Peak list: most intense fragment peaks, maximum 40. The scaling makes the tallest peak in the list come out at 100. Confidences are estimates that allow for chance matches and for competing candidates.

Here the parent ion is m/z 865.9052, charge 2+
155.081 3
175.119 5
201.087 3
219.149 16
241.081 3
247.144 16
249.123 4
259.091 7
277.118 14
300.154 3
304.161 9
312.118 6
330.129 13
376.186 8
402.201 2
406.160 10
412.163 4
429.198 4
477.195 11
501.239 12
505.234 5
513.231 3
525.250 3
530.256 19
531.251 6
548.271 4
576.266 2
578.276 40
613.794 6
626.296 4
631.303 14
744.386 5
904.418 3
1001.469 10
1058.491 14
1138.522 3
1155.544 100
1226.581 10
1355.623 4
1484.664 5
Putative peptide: VFEEAPGPC[Carbamidomethyl]ITPEER 0.99
Mods: carbamidomethylation on C9; Chemical formula: C75H115N19O26S; Monoisotopic mass: 1729.7981 Da; Error: -1.3 ppm; Explained intensity: 96%; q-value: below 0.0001; From protein: Biotin carboxylase (accC, Q5LUP3); Taxon: Ruegeria pomeroyi; Observed mass: 1729.796 Da; Stretches of unproven order: V1-F2, P12-E13
Marked peaks: 1155.54 [y10]; 578.28 [y10^2]; 530.26 [y4]; 219.15 [a2]; 247.14 [b2]; 631.30 [y5]; 277.12 [FE internal]; 1058.49 [y9]; 330.13 [EEA internal]; 501.24 [y8^2]; 477.20 [FEEA internal]; 1001.47 [y8]; 1226.58 [y11]; 406.16 [FEE internal]; 304.16 [y2]; 376.19 [b3]; 259.09 [EE internal]; 312.12 [EEA-H2O internal]; 613.79 [y11^2]; 744.39 [y6]; 175.12 [y1]; 1484.66 [y13]; 505.23 [b4]; 1355.62 [y12]; 548.27 [a5]; 249.12 [FE-CO internal]; 626.30 [PGPC[Carbamidomethyl]IT internal]; 412.16 [PGPC[Carbamidomethyl] internal]; 201.09 [EA internal]; 904.42 [y7]; 525.25 [PGPC[Carbamidomethyl]I internal]; 1138.52 [y10-NH3]; 241.08 [EE-H2O internal]; 513.23 [y4-NH3]; 155.08 [PG internal]; 576.27 [b5]

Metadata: The study covers Alteromonas macleodii and Ruegeria pomeroyi DSS-3. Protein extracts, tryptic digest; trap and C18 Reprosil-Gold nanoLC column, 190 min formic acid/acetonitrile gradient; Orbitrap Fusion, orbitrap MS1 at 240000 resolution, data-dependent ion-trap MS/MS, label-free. Proteins were digested with trypsin. The spectra were recorded on Orbitrap Fusion.